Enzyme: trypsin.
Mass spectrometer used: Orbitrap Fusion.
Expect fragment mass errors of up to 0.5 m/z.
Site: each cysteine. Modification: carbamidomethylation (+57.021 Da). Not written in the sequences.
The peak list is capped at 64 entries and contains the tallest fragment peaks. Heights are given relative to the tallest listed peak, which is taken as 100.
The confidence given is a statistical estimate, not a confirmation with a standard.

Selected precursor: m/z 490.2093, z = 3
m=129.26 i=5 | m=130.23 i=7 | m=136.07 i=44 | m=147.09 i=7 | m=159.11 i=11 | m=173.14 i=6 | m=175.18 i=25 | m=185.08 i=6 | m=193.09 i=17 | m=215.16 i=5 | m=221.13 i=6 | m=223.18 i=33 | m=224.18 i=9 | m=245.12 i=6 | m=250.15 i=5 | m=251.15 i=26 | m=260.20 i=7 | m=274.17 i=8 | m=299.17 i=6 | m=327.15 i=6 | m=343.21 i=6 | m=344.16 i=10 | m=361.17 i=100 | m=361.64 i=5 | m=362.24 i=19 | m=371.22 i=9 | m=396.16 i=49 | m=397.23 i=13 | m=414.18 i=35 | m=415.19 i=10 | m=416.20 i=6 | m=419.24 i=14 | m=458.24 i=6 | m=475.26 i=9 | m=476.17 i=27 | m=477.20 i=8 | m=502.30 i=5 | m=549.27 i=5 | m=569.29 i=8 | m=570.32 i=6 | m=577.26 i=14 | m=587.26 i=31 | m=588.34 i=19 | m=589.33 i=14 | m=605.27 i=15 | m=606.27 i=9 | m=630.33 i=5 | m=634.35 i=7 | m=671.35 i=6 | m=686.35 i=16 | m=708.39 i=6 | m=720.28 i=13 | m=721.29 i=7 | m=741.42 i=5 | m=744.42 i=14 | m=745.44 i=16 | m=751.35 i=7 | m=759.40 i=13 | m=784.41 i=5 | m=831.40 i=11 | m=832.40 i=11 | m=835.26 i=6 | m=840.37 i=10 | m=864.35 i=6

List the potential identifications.
HIYYGDDEDWR
Match confidence: 99%

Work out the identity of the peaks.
[(136.07, "Y immonium"), (159.11, "W immonium"), (175.18, "y1+"), (223.18, "a2+"), (251.15, "b2+"), (343.21, "y2-H2O+"), (344.16, "y2-NH3+"), (361.17, "y2+"), (396.16, "b3-H2O+"), (397.23, "b3-H2O+ isotope"), (414.18, "b3+"), (415.19, "b3+ isotope"), (458.24, "y3-H2O+"), (476.17, "y3+"), (477.20, "y3+ isotope"), (549.27, "a4+"), (577.26, "b4+"), (587.26, "y4-H2O+"), (605.27, "y4+"), (634.35, "b5+"), (720.28, "y5+"), (721.29, "y5+ isotope"), (835.26, "y6+"), (864.35, "b7+")]

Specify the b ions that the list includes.
b2, b3, b4, b5 and b7.

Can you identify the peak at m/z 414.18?
For m/z 414.18, the assignment is b3+: the first 3 residues (HIY), charge 1+.

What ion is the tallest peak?
The peak at m/z 361.17 belongs to y2+, i.e. the last 2 residues (WR), charge 1+.

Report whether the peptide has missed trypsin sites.
No missed cleavages.